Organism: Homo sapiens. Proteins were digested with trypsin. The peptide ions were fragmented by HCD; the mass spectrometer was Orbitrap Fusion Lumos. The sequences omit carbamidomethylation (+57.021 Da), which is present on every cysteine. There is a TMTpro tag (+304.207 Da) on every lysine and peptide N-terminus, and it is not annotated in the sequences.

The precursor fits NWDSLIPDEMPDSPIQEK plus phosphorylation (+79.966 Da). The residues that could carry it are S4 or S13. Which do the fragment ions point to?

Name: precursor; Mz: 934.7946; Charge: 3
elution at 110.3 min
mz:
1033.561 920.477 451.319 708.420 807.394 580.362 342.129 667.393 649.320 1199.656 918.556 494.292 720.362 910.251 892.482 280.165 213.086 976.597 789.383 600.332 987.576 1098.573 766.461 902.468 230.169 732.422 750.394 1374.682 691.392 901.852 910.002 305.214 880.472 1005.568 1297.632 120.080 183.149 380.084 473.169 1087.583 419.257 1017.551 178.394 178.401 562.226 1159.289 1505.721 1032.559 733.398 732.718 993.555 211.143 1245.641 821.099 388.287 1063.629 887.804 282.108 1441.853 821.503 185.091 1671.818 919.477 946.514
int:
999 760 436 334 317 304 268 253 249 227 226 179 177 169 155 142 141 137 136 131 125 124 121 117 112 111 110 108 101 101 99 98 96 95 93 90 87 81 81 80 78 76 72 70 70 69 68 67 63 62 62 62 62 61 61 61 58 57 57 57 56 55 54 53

Supporting ion data: b4 at 807.394, b5 at 920.477 and b6 at 1033.561. Fit: S13, not S4. The modified residue is S13: NWDSLIPDEMPDS(+79.97)PIQEK.

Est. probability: 0.99
Matched peaks:
  451.319 y1
  580.362 y2
  708.420 y3
  821.503 y4
  918.556 y5
  1297.632 y8
  649.320 y8(2+)
  419.257 b1
  720.362 b3
  807.394 b4
  920.477 b5
  1033.561 b6
  1245.641 b8
  1374.682 b9
  1505.721 b10
  691.392 y3-NH3
  987.576 y6-H3PO4
  494.292 y6-H3PO4(2+)
  1199.656 y8-H3PO4
  600.332 y8-H3PO4(2+)
  1671.818 y12-H3PO4
  789.383 b4-H2O
  902.468 b5-H2O
  892.482 a5
  1005.568 a6
  183.149 internal IP-CO
  185.091 internal PD-CO
  211.143 internal IP
  213.086 internal PD
  342.129 internal PDE
  380.084 internal PDS(+79.97)
  473.169 internal PDEM
  305.214 cleaved tag